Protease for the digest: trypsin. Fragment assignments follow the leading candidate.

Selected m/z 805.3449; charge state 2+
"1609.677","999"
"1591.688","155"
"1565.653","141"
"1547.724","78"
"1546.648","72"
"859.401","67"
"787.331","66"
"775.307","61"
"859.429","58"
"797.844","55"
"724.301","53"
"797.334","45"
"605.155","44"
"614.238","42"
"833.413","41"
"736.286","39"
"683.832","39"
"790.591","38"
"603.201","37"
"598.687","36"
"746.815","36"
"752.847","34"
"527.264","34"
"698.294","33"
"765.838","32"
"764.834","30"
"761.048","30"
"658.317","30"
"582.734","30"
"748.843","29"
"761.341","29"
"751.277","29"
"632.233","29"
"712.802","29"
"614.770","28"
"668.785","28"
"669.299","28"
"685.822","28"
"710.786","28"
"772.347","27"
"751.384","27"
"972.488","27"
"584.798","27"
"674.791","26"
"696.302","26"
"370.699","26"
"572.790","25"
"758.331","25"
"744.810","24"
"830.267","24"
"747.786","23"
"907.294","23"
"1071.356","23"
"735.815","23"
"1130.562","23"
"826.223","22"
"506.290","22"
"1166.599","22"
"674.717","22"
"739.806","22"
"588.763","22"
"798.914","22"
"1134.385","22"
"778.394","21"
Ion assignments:
y_8+ 859.429
y_9+ 972.488
b_6+ 751.277
y_13-NH3++ 739.806
b_10-H2O+ 1134.385
prec+ 1609.677
Peptide: NM[Oxidation]NDM[Oxidation]LGDDNITPK (0.60); something unlisted (0.40)
Neutral mass: 1608.675 Da